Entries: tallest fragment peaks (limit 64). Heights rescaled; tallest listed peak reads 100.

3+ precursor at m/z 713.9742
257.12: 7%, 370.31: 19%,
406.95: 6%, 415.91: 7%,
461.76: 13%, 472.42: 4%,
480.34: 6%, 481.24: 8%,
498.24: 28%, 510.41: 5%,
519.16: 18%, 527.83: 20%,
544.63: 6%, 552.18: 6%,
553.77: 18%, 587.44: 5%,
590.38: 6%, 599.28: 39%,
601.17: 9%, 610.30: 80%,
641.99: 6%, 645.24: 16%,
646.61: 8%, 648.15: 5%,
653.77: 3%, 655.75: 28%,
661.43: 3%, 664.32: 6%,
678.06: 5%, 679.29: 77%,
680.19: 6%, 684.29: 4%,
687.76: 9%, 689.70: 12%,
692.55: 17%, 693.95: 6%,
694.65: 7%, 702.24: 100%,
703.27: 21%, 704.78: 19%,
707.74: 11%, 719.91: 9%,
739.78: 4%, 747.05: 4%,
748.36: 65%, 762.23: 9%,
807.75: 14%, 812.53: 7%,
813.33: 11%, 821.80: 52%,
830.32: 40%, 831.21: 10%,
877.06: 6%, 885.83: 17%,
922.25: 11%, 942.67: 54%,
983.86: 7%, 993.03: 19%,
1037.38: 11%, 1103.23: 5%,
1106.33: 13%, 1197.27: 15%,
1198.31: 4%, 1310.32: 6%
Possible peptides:
1) (tmt)-EC(cam)ENC(cam)DC(cam)LQGFQLTH, firm, 99%
PTMs: a TMT 6/10/11-plex tag on the N-terminus, carbamidomethylation on C2, carbamidomethylation on C5 and carbamidomethylation on C7 | Elemental formula: C84[13C]4H135N24[15N]O31S3 | Taxon: Mus musculus | Measured neutral mass: 2138.901 Da | Order not fixed by the main ion series: E1-C2
Ion assignments: 702.24 -> y6, 748.36 -> b10++, 942.67 -> b13++, 821.80 -> b11++, 830.32 -> y7, 599.28 -> b7++, 498.24 -> y4, 655.75 -> b8++, 703.27 -> y6 M+1, 370.31 -> y3, 993.03 -> b14++, 519.16 -> b2, 885.83 -> b12++, 645.24 -> y5, 1197.27 -> b7, 461.76 -> b5++, 689.70 -> y11++, 1037.38 -> b6, 922.25 -> b5, 831.21 -> y7 M+1, 762.23 -> b4, 719.91 -> b9++, 601.17 -> y10-NH3++ or y10-H2O++, 481.24 -> y4-NH3, 257.12 -> y2, 415.91 -> y7++, 983.86 -> b14-H2O++, 1310.32 -> b8, 552.18 -> y9++, 648.15 -> b3, 1198.31 -> b7 M+1, 472.42 -> y8++, 684.29 -> y6-H2O

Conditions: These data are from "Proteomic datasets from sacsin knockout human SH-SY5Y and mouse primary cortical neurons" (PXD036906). The sample was prepared from Mus musculus. Proteolysis: trypsin. Fragmentation type: CID. Fragment tolerance: 0.5 m/z.